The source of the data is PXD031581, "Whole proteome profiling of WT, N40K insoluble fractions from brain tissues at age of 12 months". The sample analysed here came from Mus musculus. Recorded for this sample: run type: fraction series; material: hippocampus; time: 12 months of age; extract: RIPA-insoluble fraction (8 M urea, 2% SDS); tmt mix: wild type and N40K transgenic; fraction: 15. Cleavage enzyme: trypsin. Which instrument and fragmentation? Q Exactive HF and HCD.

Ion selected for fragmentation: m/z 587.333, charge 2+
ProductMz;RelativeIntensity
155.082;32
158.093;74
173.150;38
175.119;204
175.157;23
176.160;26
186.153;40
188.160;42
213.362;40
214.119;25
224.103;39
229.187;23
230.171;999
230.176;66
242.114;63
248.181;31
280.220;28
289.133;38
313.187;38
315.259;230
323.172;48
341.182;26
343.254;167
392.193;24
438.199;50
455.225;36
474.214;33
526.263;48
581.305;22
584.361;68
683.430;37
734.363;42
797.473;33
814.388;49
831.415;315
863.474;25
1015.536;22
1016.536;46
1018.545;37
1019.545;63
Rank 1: [TMT6plex]-IPGSVNAMR
ID confidence: 0.90
Modified residues: a TMT 6/10/11-plex tag on the N-terminus; Explained intensity: 76%; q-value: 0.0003; Protein: CLIP-associating protein 1 (Clasp1, Q80TV8); Protein positions: 781-789; Protein's organism: Mus musculus; Neutral mass: 1172.651 Da; Order not fixed by the main ion series: G3-S4, A7-M8
Peak assignments: 230.171 [intact tag], 831.415 [y8], 315.259 [a1], 175.119 [y1], 343.254 [b1], 158.093 [y1-NH3], 584.361 [b4], 242.114 [internal PGS], 814.388 [y8-NH3], 526.263 [internal PGSVNA], 734.363 [y7], 224.103 [internal PGS-H2O], 289.133 [y2-NH3], 683.430 [b5], 455.225 [internal PGSVN], 797.473 [b6], 474.214 [y4-NH3], 341.182 [internal PGSV]